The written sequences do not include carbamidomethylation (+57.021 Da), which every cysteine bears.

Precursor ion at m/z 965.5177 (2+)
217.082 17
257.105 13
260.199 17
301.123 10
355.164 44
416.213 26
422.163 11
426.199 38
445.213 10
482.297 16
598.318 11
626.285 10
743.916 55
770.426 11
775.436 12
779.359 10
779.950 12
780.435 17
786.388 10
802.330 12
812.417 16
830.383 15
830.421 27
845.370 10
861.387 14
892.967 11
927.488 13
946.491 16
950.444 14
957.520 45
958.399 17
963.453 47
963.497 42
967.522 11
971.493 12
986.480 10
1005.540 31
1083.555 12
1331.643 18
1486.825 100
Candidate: GESVAPGTLLGTSHTYVIK, 0.90
PTMs: none; Formula: C86H140N22O28; Calculated mass: 1929.0207 Da; Mass error: +0.1 ppm; Cleavages seen: 6 of 18; Residues whose order the peaks leave open: G1-A5, P6-L9, G11-T12, S13-Y16, I18-K19
What each peak is: 260.199 -> y2, 355.164 -> b4-H2O, 426.199 -> b5-H2O, 482.297 -> PGTLL internal, 743.916 -> y14++, 770.426 -> y15-H2O++, 786.388 -> b16++, 812.417 -> b9, 1005.540 -> y9, 1083.555 -> b12, 1486.825 -> y14

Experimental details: Sampled organism(s): Arabidopsis thaliana. Digestion: trypsin. Recorded on maXis.